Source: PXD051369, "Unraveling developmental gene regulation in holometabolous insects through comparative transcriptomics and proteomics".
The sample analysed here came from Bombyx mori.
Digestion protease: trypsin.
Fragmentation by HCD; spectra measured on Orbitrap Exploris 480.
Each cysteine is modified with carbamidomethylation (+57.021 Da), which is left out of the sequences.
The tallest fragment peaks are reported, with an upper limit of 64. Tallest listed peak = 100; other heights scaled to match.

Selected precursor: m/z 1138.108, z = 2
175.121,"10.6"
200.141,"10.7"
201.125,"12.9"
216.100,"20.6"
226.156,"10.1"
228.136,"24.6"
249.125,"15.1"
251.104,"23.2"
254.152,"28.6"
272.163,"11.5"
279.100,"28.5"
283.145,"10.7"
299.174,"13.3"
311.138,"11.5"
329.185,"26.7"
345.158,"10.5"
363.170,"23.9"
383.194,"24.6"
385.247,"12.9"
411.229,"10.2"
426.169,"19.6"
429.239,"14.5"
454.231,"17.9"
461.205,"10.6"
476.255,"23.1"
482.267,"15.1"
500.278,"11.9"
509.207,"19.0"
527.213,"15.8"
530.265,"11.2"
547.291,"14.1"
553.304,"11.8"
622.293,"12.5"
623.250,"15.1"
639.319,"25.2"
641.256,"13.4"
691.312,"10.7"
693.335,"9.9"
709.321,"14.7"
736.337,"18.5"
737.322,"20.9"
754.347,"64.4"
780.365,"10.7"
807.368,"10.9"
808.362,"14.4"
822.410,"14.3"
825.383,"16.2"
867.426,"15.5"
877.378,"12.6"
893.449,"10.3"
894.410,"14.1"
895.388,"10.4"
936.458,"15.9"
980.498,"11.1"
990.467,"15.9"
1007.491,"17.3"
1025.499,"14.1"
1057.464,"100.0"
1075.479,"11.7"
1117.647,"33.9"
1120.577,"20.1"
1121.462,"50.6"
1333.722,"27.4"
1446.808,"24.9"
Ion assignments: 1117.647 (y10), 1333.722 (y12), 1446.808 (y13), 249.125 (a2), 530.265 (b5), 175.121 (y1)
Proposed peptide: EFPGVEAVISEPFINILTSGR (fairly high, 90%)
Modified residues: none
Share of listed intensity explained: 10%
Observed mass: 2274.201 Da